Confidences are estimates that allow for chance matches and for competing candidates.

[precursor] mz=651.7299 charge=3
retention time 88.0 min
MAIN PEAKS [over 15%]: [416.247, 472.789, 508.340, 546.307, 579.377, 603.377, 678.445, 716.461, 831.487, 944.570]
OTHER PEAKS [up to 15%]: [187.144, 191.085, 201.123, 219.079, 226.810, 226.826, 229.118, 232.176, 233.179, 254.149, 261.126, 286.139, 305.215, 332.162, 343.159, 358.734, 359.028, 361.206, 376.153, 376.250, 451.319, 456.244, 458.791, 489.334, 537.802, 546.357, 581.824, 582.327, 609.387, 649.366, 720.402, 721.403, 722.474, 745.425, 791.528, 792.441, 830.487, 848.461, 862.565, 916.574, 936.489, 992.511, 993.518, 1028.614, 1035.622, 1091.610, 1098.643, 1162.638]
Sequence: (tmtpro)-ALGGLDIM(ox)ALVAGK(tmtpro)
Confidence: 0.99
Modifications: a TMTpro tag on the N-terminus, oxidation on M8 and a TMTpro tag on K14
Molecular formula: C75[13C]14H155N17[15N]4O24S
Monoisotopic mass: 1952.1626 Da
Matched intensity: 69%
Bond coverage: 13 of 13
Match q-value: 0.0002
Interpreted peaks: internal-M(ox)A-CO (191.085); internal-LD-CO (201.123); internal-M(ox)A (219.079); internal-LD (229.118); internal-IM(ox) (261.126); internal-GLD (286.139); tag ion (305.215); internal-IM(ox)A (332.162); internal-GGLD (343.159); internal-DIM(ox) (376.153); b1 (376.250); y1 (451.319); b2 (489.334); y2 (508.340); b3 (546.357); y3 (579.377); b4 (603.377); y4 (678.445); b5 (716.461); y5 (791.528); b6 (831.487); y6 (862.565); a7 (916.574); b7 (944.570); b8 (1091.610); b9-CH4SO (1098.643); b9 (1162.638)

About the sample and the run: Digestion protease: trypsin. Mass spectrometer used: Orbitrap Fusion Lumos.